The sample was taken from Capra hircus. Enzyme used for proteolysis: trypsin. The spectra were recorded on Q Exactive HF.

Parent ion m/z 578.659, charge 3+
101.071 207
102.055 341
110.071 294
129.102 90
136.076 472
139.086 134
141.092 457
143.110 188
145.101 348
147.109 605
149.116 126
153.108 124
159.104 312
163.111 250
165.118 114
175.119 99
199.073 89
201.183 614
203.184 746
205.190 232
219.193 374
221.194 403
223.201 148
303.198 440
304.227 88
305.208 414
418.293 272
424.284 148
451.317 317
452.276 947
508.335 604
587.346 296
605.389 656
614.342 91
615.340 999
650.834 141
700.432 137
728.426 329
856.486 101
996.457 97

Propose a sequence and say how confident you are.
(itraq8)-FYIQGSEPGK(itraq8) (99%)

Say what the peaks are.
101.07: imm. Q, 102.06: imm. E, 136.08: imm. Y, 303.20: y3²⁺, 305.21: whole tag, 424.28: a1, 451.32: y1, 452.28: b1, 508.34: y2, 587.35: a2, 605.39: y3, 615.34: b2, 700.43: a3, 728.43: b3, 856.49: b4

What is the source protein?
Mitochondrial import inner membrane translocase subunit Tim21 (TIMM21, A0A452DKZ4), residues 195 to 204.

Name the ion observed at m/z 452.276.
m/z 452.276, ion b1, the first residue (F), charge 1+.

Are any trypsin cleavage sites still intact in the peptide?
Zero missed sites.

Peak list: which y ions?
y1, y2 and y3.